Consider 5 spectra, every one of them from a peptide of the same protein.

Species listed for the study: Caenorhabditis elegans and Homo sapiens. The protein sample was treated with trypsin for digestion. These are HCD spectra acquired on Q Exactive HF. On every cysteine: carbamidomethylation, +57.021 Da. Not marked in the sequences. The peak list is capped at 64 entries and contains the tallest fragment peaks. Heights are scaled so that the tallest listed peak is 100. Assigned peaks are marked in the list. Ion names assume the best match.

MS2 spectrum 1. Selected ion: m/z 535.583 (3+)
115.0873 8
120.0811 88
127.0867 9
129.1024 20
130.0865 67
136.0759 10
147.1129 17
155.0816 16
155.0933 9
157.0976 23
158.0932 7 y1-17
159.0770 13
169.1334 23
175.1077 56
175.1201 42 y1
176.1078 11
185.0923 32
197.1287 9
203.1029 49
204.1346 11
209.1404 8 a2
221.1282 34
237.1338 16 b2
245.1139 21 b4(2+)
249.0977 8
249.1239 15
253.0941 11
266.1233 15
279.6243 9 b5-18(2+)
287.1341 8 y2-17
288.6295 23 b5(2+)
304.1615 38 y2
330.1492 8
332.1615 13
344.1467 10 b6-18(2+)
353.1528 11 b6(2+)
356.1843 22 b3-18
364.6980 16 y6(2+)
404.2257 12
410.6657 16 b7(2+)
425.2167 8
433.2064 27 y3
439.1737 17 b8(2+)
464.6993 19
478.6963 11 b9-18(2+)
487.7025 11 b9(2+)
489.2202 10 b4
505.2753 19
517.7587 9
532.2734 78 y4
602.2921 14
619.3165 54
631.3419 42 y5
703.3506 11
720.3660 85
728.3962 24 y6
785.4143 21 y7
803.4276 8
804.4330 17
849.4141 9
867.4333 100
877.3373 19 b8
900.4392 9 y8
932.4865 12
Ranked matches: {"HVHDSEDGPVVEER": "near certain"}

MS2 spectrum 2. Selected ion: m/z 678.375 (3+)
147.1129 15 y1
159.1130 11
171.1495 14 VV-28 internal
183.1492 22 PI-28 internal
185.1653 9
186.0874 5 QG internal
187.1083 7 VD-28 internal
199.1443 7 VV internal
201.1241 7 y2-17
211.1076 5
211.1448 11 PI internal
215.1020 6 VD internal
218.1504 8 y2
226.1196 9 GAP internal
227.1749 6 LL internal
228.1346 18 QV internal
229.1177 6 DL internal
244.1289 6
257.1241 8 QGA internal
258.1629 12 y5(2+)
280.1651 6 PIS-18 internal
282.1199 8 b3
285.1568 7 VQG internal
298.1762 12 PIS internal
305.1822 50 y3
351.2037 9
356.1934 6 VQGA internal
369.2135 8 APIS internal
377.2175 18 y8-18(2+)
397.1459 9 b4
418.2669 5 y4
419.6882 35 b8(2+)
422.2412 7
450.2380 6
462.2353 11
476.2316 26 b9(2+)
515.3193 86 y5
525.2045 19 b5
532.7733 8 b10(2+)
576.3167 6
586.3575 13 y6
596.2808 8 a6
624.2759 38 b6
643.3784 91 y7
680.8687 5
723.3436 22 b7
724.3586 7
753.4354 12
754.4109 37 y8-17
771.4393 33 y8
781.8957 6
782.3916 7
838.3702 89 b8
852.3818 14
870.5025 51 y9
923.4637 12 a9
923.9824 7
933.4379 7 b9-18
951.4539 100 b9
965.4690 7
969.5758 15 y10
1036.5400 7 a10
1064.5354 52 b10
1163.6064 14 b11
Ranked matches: {"SGHDQVVDLLVVQGAPISAK": "near certain"}

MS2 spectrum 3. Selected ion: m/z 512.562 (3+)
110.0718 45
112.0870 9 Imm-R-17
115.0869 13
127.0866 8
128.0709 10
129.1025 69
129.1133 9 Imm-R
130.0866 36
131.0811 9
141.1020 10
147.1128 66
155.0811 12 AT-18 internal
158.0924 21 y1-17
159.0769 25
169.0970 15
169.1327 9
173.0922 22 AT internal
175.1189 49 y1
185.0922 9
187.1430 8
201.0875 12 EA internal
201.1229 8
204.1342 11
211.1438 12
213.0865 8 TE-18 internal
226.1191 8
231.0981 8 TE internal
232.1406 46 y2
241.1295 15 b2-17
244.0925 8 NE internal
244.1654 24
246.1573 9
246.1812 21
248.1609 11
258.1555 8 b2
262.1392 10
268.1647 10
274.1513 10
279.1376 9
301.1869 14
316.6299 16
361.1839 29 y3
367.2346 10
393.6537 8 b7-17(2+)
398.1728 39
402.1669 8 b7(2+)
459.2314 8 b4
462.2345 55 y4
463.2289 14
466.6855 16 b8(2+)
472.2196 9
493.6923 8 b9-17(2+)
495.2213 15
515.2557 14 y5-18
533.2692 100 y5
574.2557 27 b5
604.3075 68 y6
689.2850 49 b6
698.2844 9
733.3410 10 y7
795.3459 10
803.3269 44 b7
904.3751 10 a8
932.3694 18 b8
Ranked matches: {"TRSNDDNEAATEGR": "near certain"}

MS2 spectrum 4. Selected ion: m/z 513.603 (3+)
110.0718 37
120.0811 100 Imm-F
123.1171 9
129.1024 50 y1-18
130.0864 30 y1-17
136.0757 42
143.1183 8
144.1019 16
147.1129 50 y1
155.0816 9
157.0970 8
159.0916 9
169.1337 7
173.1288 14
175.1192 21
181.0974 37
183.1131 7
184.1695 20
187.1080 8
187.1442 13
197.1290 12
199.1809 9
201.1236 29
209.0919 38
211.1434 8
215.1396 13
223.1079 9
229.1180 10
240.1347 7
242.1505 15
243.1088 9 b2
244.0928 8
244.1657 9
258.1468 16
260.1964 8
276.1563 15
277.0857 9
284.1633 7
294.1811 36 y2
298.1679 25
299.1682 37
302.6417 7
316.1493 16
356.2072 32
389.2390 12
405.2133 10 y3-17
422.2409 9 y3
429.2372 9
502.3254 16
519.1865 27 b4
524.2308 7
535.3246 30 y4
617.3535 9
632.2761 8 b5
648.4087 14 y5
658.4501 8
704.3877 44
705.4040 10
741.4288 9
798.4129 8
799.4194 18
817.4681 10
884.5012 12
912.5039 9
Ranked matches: {"NQM[+15.9949]EIASTLLQFK": "near certain"}

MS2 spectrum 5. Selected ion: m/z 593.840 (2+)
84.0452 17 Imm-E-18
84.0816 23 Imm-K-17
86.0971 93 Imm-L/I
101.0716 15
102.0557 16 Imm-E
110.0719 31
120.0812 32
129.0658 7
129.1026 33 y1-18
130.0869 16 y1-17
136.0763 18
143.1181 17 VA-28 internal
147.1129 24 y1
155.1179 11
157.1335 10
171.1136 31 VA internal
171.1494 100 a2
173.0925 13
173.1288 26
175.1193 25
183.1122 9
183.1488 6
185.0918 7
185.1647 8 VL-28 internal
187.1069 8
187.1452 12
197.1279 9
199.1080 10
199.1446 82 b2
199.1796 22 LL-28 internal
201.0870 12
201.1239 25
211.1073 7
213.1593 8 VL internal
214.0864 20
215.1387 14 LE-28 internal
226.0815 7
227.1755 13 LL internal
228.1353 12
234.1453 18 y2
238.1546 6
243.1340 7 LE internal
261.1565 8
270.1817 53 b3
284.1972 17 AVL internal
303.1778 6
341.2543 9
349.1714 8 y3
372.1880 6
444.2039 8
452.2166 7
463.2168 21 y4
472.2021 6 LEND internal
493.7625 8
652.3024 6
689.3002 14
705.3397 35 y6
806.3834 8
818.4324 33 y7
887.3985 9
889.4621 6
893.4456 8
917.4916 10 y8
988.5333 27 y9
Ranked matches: {"VVAVLLENDSK": "near certain"}

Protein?
AO13 ankyrin (unc-44, Q17343, Caenorhabditis elegans).